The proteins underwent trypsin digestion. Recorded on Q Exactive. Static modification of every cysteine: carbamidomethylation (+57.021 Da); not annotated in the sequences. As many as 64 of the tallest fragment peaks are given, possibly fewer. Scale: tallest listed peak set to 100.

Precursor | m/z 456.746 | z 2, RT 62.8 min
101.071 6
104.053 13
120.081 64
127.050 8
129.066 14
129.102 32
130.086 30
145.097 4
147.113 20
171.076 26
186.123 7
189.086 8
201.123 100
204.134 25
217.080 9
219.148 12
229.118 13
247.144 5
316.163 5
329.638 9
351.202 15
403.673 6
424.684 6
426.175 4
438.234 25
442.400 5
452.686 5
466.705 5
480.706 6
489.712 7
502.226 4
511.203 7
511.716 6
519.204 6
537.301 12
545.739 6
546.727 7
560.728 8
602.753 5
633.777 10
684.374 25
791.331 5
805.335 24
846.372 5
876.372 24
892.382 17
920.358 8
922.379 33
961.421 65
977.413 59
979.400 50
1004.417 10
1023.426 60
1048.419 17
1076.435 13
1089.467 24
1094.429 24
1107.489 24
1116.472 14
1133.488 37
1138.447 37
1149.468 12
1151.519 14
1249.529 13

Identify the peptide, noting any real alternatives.
DLFVSFGK (0.99)

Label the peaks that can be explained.
immonium F (120.08); y1-H2O (129.10); y1-NH3 (130.09); y1 (147.11); y2-H2O (186.12); a2 (201.12); y2 (204.13); b2 (229.12); y3 (351.20); y4 (438.23); y5 (537.30); y6 (684.37)

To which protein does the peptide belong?
ATP-binding protein (HMPREF9195_02160, A0AA87NPU6, Treponema medium), residues 372 to 379.